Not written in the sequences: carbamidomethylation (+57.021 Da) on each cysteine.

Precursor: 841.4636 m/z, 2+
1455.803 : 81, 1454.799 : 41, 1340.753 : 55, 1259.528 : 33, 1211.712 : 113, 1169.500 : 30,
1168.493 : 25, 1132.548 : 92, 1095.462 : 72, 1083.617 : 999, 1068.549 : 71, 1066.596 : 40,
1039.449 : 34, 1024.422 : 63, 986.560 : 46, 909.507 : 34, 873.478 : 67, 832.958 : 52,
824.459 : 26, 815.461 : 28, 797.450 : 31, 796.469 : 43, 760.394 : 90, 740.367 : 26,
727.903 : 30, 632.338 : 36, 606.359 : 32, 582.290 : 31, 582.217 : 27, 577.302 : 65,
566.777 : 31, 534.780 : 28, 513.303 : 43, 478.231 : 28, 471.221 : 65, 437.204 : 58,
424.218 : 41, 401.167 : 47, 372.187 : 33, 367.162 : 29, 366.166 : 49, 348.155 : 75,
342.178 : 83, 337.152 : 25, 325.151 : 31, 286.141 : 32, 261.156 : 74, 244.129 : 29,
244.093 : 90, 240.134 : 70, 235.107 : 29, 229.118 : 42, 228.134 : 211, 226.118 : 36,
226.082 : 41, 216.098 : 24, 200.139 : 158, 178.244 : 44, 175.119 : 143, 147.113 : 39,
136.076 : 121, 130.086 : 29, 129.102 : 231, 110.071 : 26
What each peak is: 175.119 -> y1 +R, 632.338 -> y5, 760.394 -> y6 +Q, 873.478 -> y7 +I, 986.560 -> y8 +L, 1083.617 -> y9 +P, 1211.712 -> y10 +K, 606.359 -> y10^2+, 1340.753 -> y11 +E, 1454.799 -> y12 +N, 727.903 -> y12^2+, 228.134 -> b2 +NL, 342.178 -> b3 +N, 471.221 -> b4 +E, 1066.596 -> y9-NH3, 325.151 -> b3-NH3, 582.290 -> b5-NH3, 200.139 -> a2, 832.958 -> p-NH3^2+, 216.098 -> int. NE-CO, 226.082 -> int. NE-H2O, 229.118 -> int. ID, 244.093 -> int. NE, 372.187 -> int. NEK
Match: NLNEKPLIQTQIDR
How sure: 99%
Modified residues: none; Formula: C72H124N22O24; Calculated mass: 1680.9159 Da; Error: -1.9 ppm; Matched intensity: 56%; Order not shown by the fragments: N1-L2, T10-D13
Likely co-fragmented peptide: GDIDIEHDEAYYNK (2+), giving 147.113 -> y1, 261.156 -> y2, 286.141 -> b3, 401.167 -> b4, 424.218 -> y3, 1024.422 -> b9, 1039.449 -> y8, 1095.462 -> b10, 1168.493 -> y9

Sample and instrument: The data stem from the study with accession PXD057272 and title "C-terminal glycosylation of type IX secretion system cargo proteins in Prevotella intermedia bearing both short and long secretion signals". The material is from Prevotella intermedia ATCC 25611 = DSM 20706. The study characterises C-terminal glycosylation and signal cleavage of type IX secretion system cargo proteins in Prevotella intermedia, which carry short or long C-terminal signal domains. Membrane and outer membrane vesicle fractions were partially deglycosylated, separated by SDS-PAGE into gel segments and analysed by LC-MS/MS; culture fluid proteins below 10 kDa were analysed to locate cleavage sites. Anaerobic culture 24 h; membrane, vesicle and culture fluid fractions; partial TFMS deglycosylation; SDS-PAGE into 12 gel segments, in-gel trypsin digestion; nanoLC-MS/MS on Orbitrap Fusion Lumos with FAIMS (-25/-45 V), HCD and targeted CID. Experimental condition: strain: ATCC 25611; medium: brain-heart infusion and tryptic soy broth with hemin, vitamin K and cysteine; time: 24 h growth. Digest: trypsin. Data were collected on Orbitrap Fusion Lumos.